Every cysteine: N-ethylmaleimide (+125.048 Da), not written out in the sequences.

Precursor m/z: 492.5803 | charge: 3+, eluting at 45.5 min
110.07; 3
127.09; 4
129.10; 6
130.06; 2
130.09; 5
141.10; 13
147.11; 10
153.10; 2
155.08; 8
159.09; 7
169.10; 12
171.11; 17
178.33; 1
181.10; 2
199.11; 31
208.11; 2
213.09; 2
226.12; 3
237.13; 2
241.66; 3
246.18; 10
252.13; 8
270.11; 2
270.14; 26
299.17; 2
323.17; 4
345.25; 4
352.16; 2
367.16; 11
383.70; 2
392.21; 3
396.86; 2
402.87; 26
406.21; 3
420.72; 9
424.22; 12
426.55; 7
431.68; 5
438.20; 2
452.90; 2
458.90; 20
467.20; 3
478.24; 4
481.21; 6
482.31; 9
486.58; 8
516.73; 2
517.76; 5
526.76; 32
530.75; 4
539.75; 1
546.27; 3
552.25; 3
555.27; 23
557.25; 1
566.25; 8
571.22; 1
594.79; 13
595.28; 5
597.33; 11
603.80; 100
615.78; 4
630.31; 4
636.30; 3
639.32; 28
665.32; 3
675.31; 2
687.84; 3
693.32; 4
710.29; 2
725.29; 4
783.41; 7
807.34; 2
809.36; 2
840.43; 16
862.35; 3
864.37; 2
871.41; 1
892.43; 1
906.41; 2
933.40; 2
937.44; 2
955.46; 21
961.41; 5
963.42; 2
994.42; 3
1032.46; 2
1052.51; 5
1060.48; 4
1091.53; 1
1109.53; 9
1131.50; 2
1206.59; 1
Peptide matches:
1. TPAPGPN[+0.9840]GWDHVVK (99%)
PTMs: deamidation on N7; Formula: C67H98N18O20; Monoisotopic mass: 1474.7205 Da; Intensity explained: 90%; Cleavages seen: 13 of 13; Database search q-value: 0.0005; Precursor neutral mass: 1474.719 Da; Stretches of unproven order: none
Interpreted peaks:
m/z 603.80: y(11) 2+
m/z 526.76: y(9) 2+
m/z 199.11: b(2)
m/z 639.32: y(12) 2+
m/z 270.14: b(3)
m/z 402.87: y(11) 3+
m/z 555.27: y(10) 2+
m/z 955.46: y(8)
m/z 458.90: y(13) 3+
m/z 171.11: a(2)
m/z 840.43: y(7)
m/z 594.79: y(11)-H2O 2+
m/z 141.10: internal PA-CO
m/z 424.22: b(5)
m/z 169.10: internal PA
m/z 597.33: y(5)
m/z 367.16: internal PGPN[+0.9840]
m/z 147.11: y(1)
m/z 246.18: y(2)
m/z 482.31: y(4)
m/z 420.72: y(7) 2+
m/z 1109.53: y(10)
m/z 566.25: b(11) 2+
m/z 486.58: precursor-H2O 3+
m/z 252.13: b(3)-H2O
m/z 155.08: internal PG
m/z 159.09: immonium W
m/z 783.41: y(6)
m/z 426.55: y(12) 3+
m/z 129.10: y(1)-H2O
m/z 517.76: y(9)-H2O 2+
m/z 130.09: y(1)-NH3
m/z 1052.51: y(9)
m/z 595.28: y(11)-NH3 2+
m/z 693.32: b(8)
m/z 630.31: y(12)-H2O 2+
m/z 615.78: b(12) 2+
m/z 345.25: y(3)
m/z 127.09: internal PG-CO
m/z 323.17: internal PAPG
m/z 478.24: y(8) 2+
m/z 687.84: y(13) 2+
m/z 110.07: immonium H
m/z 241.66: y(4) 2+
m/z 546.27: y(10)-H2O 2+
m/z 392.21: y(6) 2+
m/z 226.12: internal APG
m/z 636.30: b(7)
m/z 994.42: b(10)
m/z 665.32: b(13) 2+
m/z 406.21: b(5)-H2O
m/z 383.70: y(6)-NH3 2+
m/z 937.44: y(8)-H2O
m/z 270.11: internal GPN[+0.9840]
m/z 352.16: internal DHV
m/z 181.10: b(2)-H2O
m/z 299.17: y(5) 2+
m/z 237.13: internal HV
m/z 213.09: internal PN[+0.9840]
m/z 675.31: b(8)-H2O
m/z 1091.53: y(10)-H2O
m/z 1206.59: y(11)
m/z 571.22: internal PN[+0.9840]GWD
m/z 557.25: b(11)-H2O 2+

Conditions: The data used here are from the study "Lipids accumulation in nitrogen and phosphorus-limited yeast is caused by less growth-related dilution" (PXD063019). Species listed for the study: Yarrowia lipolytica and Rhodotorula toruloides. Sample details: strain: IFO0880; material: cells; method: label-free data-dependent acquisition, Orbitrap Fusion Lumos. The protease used was trypsin. Note that fragmentation was by HCD.